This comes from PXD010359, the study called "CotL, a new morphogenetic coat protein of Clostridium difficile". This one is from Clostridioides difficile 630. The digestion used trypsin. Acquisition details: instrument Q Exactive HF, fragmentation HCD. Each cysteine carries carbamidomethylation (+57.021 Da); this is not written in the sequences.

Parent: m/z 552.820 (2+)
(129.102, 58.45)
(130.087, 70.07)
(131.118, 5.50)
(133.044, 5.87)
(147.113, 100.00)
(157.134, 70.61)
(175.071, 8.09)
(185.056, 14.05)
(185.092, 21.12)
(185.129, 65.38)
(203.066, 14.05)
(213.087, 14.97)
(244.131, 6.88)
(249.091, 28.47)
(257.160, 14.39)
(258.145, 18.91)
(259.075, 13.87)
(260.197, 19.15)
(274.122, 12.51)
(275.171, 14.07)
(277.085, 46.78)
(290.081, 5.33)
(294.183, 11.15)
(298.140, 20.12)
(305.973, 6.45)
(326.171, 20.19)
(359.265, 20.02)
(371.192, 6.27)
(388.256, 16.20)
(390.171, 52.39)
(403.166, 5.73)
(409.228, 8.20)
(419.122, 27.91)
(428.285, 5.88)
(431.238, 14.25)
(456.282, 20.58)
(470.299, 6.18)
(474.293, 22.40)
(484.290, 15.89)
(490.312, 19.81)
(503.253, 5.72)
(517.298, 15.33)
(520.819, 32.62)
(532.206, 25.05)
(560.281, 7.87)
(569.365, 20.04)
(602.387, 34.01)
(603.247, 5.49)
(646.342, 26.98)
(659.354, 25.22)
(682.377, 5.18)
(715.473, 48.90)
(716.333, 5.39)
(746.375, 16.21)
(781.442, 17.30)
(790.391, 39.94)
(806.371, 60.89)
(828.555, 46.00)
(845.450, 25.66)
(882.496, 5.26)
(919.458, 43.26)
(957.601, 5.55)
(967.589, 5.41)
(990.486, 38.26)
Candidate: M[Oxidation]ELIKDVIK (high)
Modifications: oxidation on M1 | Formula: C49H89N11O15S | Theoretical neutral mass: 1103.6260 Da | Intensity explained: 49% | Bonds covered: 8 of 8 | Protein: Spore coat protein (sipL, Q181G7) | Protein positions: 1-9 | Neutral mass: 1103.625 Da
Ion assignments:
129.102 → y1-H2O
130.087 → y1-NH3
147.113 → y1
213.087 → b2-CH4SO
249.091 → a2
259.075 → b2-H2O
260.197 → y2
277.085 → b2
326.171 → b3-CH4SO
359.265 → y3
390.171 → b3
456.282 → y4-H2O
470.299 → y8-H2O++
474.293 → y4
503.253 → b4
520.819 → prec-CH4SO++
602.387 → y5
682.377 → b6-CH4SO
715.473 → y6
746.375 → b6
781.442 → b7-CH4SO
828.555 → y7
845.450 → b7
957.601 → y8
Probable second peptide in the scan: IALCEEIQK (2+, m/z 552.29): b2 185.129, y2 275.171, y3 388.256, y4 517.298, y5 646.342, b6 716.333, y6 806.371, y7 919.458, y8 990.486